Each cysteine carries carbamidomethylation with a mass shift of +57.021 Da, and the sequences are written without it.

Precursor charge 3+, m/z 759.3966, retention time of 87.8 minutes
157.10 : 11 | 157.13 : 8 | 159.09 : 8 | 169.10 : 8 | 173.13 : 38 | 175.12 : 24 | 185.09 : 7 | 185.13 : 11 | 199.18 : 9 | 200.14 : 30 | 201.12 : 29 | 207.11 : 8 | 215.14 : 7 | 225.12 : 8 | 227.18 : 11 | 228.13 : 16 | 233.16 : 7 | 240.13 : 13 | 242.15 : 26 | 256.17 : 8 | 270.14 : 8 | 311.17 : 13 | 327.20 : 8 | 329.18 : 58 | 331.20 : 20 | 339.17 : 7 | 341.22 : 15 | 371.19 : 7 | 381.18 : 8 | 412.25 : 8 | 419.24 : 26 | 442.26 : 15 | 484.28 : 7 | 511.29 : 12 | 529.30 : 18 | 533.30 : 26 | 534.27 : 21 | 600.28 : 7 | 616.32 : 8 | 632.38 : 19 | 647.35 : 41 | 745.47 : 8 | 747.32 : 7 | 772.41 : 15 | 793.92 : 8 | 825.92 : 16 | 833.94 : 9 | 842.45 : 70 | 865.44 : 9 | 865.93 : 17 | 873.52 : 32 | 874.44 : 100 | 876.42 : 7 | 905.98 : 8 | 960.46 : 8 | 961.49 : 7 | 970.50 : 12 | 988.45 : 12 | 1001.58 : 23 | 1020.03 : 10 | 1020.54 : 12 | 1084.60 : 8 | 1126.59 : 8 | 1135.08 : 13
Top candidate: SLQLSPPGSFNM(+15.99)QIILDMLR
Probability correct: 0.98
Elemental formula: C100H166N26O30S2
Theoretical neutral mass: 2275.1705 Da
Share of listed intensity explained: 61%
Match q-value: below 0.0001
Source protein: Uncharacterized protein (A0A7M7Q3P4)
Species: Nasonia vitripennis
Residues whose order the peaks leave open: S1-L2, P7-M12, M18-L19
Peak labels: y15++ at 874.44 | y15-CH4SO++ at 842.45 | b3 at 329.18 | y5 at 647.35 | a2 at 173.13 | y7 at 873.52 | b2 at 201.12 | y3 at 419.24 | int(LQ) at 242.15 | y1 at 175.12 | y8 at 1001.58 | y4 at 534.27 | b5 at 529.30 | y15-NH3++ at 865.93 | y14++ at 825.92 | b4 at 442.26 | b3-H2O at 311.17 | b5-H2O at 511.29 | int(II) at 227.18 | int(SP-CO) at 157.10 | y15-H2O++ at 865.44 | int(II-CO) at 199.18 | y14-CH4SO++ at 793.92 | int(PPGSFN) at 600.28 | int(SPPG) at 339.17 | int(SP) at 185.09

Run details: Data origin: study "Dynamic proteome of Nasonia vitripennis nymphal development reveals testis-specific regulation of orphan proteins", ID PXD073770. This sample is of Nasonia vitripennis origin. Digestion was done with trypsin. Spectra were acquired on Q Exactive HF.